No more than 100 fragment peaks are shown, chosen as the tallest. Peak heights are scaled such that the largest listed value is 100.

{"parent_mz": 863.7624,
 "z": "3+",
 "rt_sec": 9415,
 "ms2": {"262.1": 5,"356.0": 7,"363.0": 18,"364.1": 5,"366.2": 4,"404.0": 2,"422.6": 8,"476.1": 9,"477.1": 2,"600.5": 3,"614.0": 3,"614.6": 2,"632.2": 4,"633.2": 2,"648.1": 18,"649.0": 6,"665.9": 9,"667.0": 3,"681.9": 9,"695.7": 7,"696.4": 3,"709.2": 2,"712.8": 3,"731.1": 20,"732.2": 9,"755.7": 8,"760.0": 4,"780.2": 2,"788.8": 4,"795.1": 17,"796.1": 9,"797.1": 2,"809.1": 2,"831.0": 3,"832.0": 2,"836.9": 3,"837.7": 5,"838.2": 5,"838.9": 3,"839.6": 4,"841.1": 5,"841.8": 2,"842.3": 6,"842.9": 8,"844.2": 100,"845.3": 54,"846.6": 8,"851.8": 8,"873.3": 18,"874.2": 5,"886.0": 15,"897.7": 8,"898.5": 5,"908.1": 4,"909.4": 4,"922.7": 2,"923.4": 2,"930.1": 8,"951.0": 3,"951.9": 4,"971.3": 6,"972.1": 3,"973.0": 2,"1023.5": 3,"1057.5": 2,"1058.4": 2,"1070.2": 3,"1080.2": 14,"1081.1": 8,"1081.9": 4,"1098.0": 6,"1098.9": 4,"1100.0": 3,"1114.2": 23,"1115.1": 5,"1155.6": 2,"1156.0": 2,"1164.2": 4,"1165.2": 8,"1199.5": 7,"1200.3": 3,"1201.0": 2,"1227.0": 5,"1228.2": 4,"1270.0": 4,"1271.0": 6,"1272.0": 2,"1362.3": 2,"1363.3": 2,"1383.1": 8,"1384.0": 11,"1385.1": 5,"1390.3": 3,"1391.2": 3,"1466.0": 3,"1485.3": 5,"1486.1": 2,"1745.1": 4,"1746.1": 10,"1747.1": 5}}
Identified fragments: y2 (262.1); y3 (363.0); y3 M+1 (364.1); b1 (404.0); y4 (476.1); y4 M+1 (477.1); b3 (632.2); b3 M+1 (633.2); y6 (648.1); y6 M+1 (649.0); b9^2+ (681.9); y12^2+ (695.7); b4 (731.1); b4 M+1 (732.2); b10^2+ (755.7); y7 (795.1); y7 M+1 (796.1); b12^2+ (841.1); b5 (844.2); b5 M+1 (845.3); y15^2+ (873.3); b13^2+ (897.7); y8 (908.1); y16^2+ (930.1); y10 (1080.2); y10 M+1 (1081.1); b17^2+ (1114.2); b8 (1199.5); b8 M+1 (1200.3); y12 (1390.3); y12 M+1 (1391.2)
Candidate: [TMTpro]-VEVVIPEEYM[Oxidation]GDIM[Oxidation]GDITSR (confidence 99%)
PTMs: a TMTpro tag on the N-terminus, oxidation on M10 and oxidation on M14
Chemical formula: C105[13C]7H182N24[15N]2O39S2
Matched intensity: 58%
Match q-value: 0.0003
Precursor neutral mass: 2588.265 Da

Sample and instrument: This sample is of Bacillus phage SPO1 origin. The study asks which proteins in Bacillus phage SPO1-infected cell lysate bind the bacterial immune signal 3′3′-cGAMP, as part of discovering the anti-CBASS protein Acb4. Lysates were incubated with buffer, 3′3′-cGAMP or 3′3′-cGG, heated across a temperature gradient, and the soluble proteins were compared by TMT-multiplexed proteome integral solubility alteration (PISA) proteomics. Infected lysate plus ligand (200 µM) heated 48–58 °C; soluble fraction reduced, alkylated, precipitated, trypsin/LysC digested, TMTpro 16-plex labelled, pooled, high-pH fractionated (6); Orbitrap Eclipse with FAIMS, 180-min nanoLC, SPS-MS3 quantification. Conditions of this sample: material: phage-infected cell lysate; extract: soluble protein after heat treatment (PISA); multiplexed conditions: buffer control, 3′3′-cGAMP 200 µM, 3′3′-cGG 200 µM; heat gradient 48–58 °C. Proteins were digested with trypsin. Peptides were fragmented with CID and the spectra were recorded on Orbitrap Eclipse. Expect fragment mass errors of up to 0.5 m/z.